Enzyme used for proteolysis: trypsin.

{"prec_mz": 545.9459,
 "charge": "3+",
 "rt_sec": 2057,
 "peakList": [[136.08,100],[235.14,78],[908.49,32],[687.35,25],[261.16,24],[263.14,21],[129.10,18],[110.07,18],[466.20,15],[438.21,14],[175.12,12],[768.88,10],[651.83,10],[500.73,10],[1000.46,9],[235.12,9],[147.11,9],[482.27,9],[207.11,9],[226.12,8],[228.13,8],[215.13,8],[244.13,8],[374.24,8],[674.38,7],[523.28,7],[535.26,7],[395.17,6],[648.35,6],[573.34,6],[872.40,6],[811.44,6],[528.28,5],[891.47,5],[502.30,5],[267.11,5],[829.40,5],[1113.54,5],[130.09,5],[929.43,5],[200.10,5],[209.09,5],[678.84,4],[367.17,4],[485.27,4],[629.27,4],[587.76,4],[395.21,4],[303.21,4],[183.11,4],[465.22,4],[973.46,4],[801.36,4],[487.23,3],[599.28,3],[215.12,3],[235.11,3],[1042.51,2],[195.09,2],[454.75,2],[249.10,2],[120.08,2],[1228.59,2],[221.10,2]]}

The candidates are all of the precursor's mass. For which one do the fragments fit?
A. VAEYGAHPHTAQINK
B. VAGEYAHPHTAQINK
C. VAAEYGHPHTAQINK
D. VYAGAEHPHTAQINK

Candidate D. How many b and y ions match? 11 for A, 12 for B, 11 for C and 14 for D.

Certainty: near certain
Peak labels: 147.11: y1, 261.16: y2, 374.24: y3, 502.30: y4, 573.34: y5, 674.38: y6, 811.44: y7, 908.49: y8, 454.75: y8++, 523.28: y9++, 651.83: y12++, 687.35: y13++, 768.88: y14++, 263.14: b2, 129.10: y1-H2O, 130.09: y1-NH3, 244.13: y2-NH3, 485.27: y4-NH3, 891.47: y8-NH3, 678.84: y13-NH3++, 235.14: a2, 200.10: int AQ, 207.11: int YA-CO, 228.13: int IN, 235.11: int YA, 235.12: int HP, 249.10: int EH-H2O, 267.11: int EH, 395.17: int GAEH, 438.21: int HTAQ, 535.26: int PHTAQ, 648.35: int PHTAQI, 110.07: immonium H, 136.08: immonium Y